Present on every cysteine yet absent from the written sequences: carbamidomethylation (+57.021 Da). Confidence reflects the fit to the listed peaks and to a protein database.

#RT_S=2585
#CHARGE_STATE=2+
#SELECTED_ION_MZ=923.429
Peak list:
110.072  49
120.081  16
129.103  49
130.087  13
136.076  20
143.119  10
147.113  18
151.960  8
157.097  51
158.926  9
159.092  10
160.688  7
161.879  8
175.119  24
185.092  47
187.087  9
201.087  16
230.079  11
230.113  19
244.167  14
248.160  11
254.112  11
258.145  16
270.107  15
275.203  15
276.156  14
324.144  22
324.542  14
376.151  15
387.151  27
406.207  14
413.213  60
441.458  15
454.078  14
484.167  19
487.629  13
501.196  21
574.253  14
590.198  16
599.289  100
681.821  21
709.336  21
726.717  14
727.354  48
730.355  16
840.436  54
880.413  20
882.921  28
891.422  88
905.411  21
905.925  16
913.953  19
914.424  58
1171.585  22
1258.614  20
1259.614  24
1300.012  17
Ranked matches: {"SPSDNSSAM(+15.99)LLQWHEK": 0.99}
Chemical formula: C78H120N22O28S
Intensity explained: 65%
Cleavages seen: 11 of 15
Taxon: Homo sapiens
Measured neutral mass: 1844.843 Da
Order taken from the database: S1-P2, S3-D4, A8-L10
Fragment ions: 599.289 [y4], 891.422 [p-CH4SO++], 413.213 [y3], 914.424 [p-H2O++], 840.436 [y6], 157.097 [a2], 110.072 [immonium H], 129.103 [y1-H2O], 727.354 [y5], 185.092 [b2], 387.151 [b4], 1259.614 [y10 13C], 324.144 [int(WH)], 1171.585 [y9], 709.336 [y5-H2O], 501.196 [b5], 1258.614 [y10], 484.167 [b5-NH3], 147.113 [y1], 730.355 [y12++], 258.145 [y2-H2O], 276.156 [y2], 130.087 [y1-NH3], 230.079 [int(DN)], 254.112 [b3-H2O], 159.092 [immonium W]

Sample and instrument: The sample was taken from Homo sapiens. Fragment ions were generated by HCD.